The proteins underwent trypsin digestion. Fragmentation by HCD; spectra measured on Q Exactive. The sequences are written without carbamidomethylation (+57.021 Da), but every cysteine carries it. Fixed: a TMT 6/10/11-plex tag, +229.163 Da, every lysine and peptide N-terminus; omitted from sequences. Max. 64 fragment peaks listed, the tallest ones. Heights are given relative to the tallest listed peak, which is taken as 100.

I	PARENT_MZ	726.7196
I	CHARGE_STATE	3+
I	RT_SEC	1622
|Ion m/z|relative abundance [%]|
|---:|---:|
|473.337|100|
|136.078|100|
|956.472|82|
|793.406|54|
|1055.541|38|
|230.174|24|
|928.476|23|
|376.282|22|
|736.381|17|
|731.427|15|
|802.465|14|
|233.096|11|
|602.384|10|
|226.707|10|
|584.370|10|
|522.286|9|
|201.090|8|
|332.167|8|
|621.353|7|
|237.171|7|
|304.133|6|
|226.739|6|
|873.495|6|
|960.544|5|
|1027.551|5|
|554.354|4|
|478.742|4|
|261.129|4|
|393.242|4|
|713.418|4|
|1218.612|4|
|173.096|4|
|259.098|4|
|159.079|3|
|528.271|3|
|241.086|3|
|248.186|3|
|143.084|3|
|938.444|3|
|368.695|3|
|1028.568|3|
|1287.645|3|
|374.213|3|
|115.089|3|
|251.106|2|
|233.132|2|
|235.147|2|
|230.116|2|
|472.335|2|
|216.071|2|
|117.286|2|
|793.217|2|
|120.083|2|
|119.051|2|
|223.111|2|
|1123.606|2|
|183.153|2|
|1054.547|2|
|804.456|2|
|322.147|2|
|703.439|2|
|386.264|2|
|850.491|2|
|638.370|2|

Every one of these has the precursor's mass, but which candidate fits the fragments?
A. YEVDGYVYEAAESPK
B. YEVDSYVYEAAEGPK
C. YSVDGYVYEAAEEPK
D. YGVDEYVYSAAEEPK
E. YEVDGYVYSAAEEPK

(E)

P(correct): 99%
Ion assignments: 376.282 -> y1, 473.337 -> y2, 237.171 -> y2^2, 602.384 -> y3, 731.427 -> y4, 802.465 -> y5, 873.495 -> y6, 960.544 -> y7, 1123.606 -> y8, 393.242 -> b1, 522.286 -> b2, 621.353 -> b3, 736.381 -> b4, 793.406 -> b5, 956.472 -> b6, 1055.541 -> b7, 1218.612 -> b8, 584.370 -> y3-H2O, 713.418 -> y4-H2O, 1287.645 -> b9-H2O, 928.476 -> a6, 1027.551 -> a7, 115.089 -> AA-CO internal, 143.084 -> AA internal, 159.079 -> SA internal, 173.096 -> AE-CO internal, 201.090 -> AE internal, 223.111 -> YS-CO internal, 230.116 -> SAA internal, 233.096 -> YS-H2O internal, 241.086 -> EE-H2O internal, 251.106 -> YS internal, 259.098 -> EE internal, 304.133 -> YSA-H2O internal, 322.147 -> YSA internal, 136.078 -> immonium Y, 230.174 -> whole tag, 1028.568 -> a7+i